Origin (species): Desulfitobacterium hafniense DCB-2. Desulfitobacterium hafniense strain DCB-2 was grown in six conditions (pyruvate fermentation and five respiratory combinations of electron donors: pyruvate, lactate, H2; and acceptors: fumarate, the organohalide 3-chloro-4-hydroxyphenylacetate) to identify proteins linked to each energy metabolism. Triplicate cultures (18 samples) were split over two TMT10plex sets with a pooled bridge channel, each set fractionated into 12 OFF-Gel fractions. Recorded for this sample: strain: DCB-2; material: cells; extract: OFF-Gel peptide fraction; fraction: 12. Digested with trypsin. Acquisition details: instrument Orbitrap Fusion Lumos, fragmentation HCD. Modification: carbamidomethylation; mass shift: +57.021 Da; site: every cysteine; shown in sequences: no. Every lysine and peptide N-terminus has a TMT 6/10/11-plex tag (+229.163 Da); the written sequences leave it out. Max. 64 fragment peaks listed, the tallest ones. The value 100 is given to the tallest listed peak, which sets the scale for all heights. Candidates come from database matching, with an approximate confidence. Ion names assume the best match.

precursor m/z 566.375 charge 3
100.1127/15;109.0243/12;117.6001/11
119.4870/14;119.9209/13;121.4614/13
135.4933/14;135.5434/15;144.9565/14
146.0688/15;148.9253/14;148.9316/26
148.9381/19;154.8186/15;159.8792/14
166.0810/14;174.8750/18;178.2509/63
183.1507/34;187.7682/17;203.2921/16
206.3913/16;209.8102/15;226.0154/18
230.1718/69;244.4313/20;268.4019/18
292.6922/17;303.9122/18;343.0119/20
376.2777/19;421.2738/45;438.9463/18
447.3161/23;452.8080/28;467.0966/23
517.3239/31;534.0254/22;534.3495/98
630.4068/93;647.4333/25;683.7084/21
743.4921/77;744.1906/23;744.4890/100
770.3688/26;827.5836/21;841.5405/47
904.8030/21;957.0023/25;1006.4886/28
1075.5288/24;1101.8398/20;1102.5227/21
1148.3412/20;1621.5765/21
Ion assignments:
376.2777,y1
447.3161,y2
534.3495,y3
647.4333,y4
744.4890,y5
841.5405,y6
421.2738,y6++
517.3239,b3
630.4068,b4
743.4921,b5
230.1718,tag ion
Peptide candidates:
1. SLSLILPPLSAK (99%)
Mods: only the fixed ones; Elemental formula: C74[13C]8H143N15[15N]2O20; Precursor neutral mass: 1696.103 Da; Termini: one end was not made by the enzyme